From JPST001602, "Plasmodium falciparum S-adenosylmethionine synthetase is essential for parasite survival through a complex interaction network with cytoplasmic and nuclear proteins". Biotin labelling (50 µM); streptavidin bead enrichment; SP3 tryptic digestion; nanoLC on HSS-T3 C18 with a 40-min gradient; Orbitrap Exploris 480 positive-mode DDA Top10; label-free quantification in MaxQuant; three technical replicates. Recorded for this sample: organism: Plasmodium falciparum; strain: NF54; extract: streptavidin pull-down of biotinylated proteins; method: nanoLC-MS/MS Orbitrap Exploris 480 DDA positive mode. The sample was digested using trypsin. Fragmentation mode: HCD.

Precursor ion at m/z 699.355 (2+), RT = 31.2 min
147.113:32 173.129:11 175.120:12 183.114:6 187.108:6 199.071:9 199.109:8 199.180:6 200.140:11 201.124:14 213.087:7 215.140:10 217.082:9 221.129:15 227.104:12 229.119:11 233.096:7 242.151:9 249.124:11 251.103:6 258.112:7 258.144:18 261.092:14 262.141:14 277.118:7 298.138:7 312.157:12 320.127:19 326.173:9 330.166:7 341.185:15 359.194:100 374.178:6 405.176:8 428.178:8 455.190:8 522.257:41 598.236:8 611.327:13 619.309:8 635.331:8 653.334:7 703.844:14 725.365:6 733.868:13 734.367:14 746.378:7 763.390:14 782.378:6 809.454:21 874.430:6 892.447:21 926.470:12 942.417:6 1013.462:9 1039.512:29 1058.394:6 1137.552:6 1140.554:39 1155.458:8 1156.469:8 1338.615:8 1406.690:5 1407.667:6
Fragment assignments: 147.113 y1 +K, 262.141 y2 +D, 522.257 y4 +YP, 635.331 y5 +L, 763.390 y6 +Q, 892.447 y7 +E, 1140.554 y9 +TF, 258.144 b3 +SGI, 359.194 b4 +T, 1039.512 b9, 746.378 y6-NH3, 874.430 y7-H2O, 341.185 b4-H2O, 213.087 internal-PD, 215.140 internal-IT, 221.129 internal-TF-CO, 242.151 internal-QL, 249.124 internal-TF, 277.118 internal-FE, 405.176 internal-FEQ
Best match: SGITFEQLYPDK
Est. probability: 99%
PTMs: none | Chemical formula: C64H96N14O21 | Matched intensity: 50% | Cleavages seen: 9 of 11 | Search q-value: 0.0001 | Precursor neutral mass: 1396.695 Da | Order not shown by the fragments: S1-I3